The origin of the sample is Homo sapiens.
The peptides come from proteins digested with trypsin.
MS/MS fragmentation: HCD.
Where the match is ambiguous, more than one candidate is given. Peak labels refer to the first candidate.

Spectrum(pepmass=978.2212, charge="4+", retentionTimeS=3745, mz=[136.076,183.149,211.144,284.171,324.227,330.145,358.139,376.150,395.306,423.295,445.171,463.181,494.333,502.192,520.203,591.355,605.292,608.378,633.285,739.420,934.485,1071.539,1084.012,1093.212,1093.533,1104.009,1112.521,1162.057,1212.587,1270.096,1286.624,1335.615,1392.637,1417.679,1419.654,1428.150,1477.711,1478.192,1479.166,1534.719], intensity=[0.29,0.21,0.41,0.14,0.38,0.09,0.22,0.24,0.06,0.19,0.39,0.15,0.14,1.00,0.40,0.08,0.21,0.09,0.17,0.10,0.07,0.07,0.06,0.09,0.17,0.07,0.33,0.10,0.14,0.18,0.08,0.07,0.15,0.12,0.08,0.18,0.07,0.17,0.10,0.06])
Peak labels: y2 284.17, y8 934.49, y9 1071.54, y11 1286.62, y12 1417.68, y19^2 1084.01, y20^2 1112.52, y21^2 1162.06, y22^2 1212.59, y23^2 1270.10, y24^2 1335.62, y25^2 1392.64, y26^2 1428.15, y27^2 1477.71, y30^3 1093.21, b3 376.15, b4 463.18, b5 520.20, b6 633.29, y20-NH3^2 1104.01, y26-NH3^2 1419.65, b3-H2O 358.14, b4-H2O 445.17, b5-H2O 502.19, a6 605.29, internal IP-CO 183.15, internal IP 211.14, internal IPI 324.23, internal PIIV 423.30, internal PIIVA 494.33, internal PIIVAN 608.38, immonium Y 136.08
ID: (pyro)-QTYSGIPIIVANMDTVGTFEMAAVMSQHSMFTAIHK [99%]
Modifications: cyclisation to pyroglutamate on the N-terminus
Elemental formula: C173H269N43O52S4
Precursor error: -1.3 ppm
Share of listed intensity explained: 89%
Cleavages seen: 18 of 35
Source protein: GMP reductase 1 (GMPR, P36959)
Location: 43-78
Taxon: Homo sapiens
Order not shown by the fragments: Q1-Y3, P7-I9, T18-V24, S26-Q27, S29-I34, H35-K36